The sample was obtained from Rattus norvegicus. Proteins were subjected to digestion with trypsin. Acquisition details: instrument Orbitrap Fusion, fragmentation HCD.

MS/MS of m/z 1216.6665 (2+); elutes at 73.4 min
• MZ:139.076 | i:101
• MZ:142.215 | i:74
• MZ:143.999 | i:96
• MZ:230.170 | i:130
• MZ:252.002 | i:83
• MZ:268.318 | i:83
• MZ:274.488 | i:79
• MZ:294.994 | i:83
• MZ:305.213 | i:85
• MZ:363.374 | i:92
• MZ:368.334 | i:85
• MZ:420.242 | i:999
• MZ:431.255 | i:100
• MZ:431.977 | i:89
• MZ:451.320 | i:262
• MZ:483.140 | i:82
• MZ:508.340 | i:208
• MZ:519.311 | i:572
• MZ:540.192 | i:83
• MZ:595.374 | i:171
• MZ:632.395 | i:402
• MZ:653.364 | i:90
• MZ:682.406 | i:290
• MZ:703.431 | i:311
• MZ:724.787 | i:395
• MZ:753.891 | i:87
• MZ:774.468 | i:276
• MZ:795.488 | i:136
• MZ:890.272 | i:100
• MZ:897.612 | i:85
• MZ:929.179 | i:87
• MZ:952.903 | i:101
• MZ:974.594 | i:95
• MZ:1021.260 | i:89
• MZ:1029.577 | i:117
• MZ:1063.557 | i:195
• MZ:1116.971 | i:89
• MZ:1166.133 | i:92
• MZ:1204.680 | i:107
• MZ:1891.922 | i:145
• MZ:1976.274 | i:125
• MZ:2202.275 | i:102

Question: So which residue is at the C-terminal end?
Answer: Lysine (K).

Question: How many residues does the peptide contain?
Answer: Residue count: 19.

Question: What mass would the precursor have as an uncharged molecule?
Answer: 2431.318 Da = 2 × (m/z − 1.00728).

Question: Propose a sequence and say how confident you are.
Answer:
- [TMTpro]-DVLAASSDMSAATLLSSGK[TMTpro], probability 99%

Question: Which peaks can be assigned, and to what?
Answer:
451.320  y1
508.340  y2
595.374  y3
682.406  y4
795.488  y5
420.242  b1
519.311  b2
632.395  b3
703.431  b4
774.468  b5
1063.557  b8
305.213  whole tag

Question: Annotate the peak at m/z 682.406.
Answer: The signal at m/z 682.406 is annotated y4: the last 4 residues (SSGK), charge 1+.

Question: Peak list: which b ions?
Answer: b1, b2, b3, b4, b5 and b8.